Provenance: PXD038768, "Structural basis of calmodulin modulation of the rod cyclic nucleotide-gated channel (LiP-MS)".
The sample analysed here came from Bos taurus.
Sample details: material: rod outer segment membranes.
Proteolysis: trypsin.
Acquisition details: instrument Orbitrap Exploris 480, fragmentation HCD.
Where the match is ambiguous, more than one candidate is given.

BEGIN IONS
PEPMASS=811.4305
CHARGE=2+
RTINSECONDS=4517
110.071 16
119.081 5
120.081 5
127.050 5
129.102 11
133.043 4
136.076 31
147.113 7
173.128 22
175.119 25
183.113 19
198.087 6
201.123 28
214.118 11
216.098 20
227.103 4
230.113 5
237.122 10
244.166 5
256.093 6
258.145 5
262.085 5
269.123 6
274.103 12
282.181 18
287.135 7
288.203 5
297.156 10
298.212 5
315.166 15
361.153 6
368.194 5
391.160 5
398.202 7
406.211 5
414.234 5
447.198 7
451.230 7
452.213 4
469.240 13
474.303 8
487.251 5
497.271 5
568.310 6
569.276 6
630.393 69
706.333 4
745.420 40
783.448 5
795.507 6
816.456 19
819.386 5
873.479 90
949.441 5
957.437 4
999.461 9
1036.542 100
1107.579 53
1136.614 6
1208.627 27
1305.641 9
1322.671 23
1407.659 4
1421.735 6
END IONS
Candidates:
  VTVNTAYGAN(deam)GVSVLR (confidence 0.99)
Modified residues: deamidation on N10
Chemical formula: C70H116N20O24
Explained intensity: 75%
Bond coverage: 12 of 15
Organism: Bos taurus
Fragment annotation:
136.076  imm Y
173.128  a2
175.119  y1
183.113  b2-18
198.087  int(NT-18)
201.123  b2
214.118  int(VN)
216.098  int(NT)
269.123  int(NTA-18)
282.181  b3-18
287.135  int(NTA)
288.203  y2
297.156  int(TVN-18)
315.166  int(TVN)
414.234  b4
474.303  y4
497.271  b5-18
568.310  b6-18
630.393  y6
745.420  y7
816.456  y8
873.479  y9
1036.542  y10
1107.579  y11
1208.627  y12
1305.641  y13-17
1322.671  y13
1421.735  y14